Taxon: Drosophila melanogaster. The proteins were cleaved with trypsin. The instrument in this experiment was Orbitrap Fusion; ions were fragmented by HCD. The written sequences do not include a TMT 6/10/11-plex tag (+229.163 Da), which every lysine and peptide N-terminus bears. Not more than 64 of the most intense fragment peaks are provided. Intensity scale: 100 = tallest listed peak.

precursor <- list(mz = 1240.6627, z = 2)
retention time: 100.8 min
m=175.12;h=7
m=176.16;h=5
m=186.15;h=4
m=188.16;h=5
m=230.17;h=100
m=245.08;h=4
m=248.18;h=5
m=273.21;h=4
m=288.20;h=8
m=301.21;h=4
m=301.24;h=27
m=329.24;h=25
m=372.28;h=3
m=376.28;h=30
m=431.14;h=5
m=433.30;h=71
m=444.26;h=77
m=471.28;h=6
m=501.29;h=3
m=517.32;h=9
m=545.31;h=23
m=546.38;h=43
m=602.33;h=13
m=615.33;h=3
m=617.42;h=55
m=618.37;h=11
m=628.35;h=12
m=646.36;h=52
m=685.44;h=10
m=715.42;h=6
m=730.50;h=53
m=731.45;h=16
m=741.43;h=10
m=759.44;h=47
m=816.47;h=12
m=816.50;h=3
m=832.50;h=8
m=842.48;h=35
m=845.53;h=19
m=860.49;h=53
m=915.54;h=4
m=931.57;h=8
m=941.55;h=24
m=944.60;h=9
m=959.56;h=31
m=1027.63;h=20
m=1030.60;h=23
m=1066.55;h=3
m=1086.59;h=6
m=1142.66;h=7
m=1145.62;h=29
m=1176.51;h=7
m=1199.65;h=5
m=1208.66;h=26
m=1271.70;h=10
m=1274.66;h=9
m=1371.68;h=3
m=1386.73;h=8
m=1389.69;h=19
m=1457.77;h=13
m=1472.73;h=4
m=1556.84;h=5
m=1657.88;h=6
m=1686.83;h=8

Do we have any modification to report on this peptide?
Yes. To be listed: oxidation on M12.

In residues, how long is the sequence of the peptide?
19 residues long.

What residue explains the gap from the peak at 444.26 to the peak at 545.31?
With a residue mass of 101.05, threonine (T) matches the gap of 101.05.

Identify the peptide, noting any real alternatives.
VDTTLTVADEDM(ox)VDIALGK [high, 99%]

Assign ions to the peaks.
230.17: tag ion, 444.26: b2, 433.30: y2, 617.42: y4, 730.50: y5, 860.49: b6, 646.36: b4, 759.44: b5, 546.38: y3, 842.48: b6-18, 959.56: b7, 376.28: y1, 1145.62: b9, 301.24: a1, 1208.66: precursor-64^2+, 329.24: b1, 941.55: b7-18, 545.31: b3, 1030.60: b8, 1027.63: y8-64, 845.53: y6, 1389.69: b11, 731.45: a5, 1457.77: y12-64, 628.35: b4-18, 618.37: a4, 1271.70: y10-64, 741.43: b5-18, 1274.66: b10, 517.32: a3, 944.60: y7, 1686.83: b14-64, 931.57: a7, 832.50: a6, 1386.73: y11-64, 1142.66: y9-64, 1657.88: y14-64, 1556.84: y13-64, 431.14: int ADED, 1472.73: b12-64, 245.08: int DE, 1371.68: b11-18

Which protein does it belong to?
GEO07753p1 (Dmel\CG11151, Q9VY92), residues 63 to 81.

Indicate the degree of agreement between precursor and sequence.
The calculated value is m/z 1240.6639, and the resulting error is -1.0 ppm.

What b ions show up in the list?
b1, b2, b3, b4, b5, b6, b7, b8, b9, b10 and b11.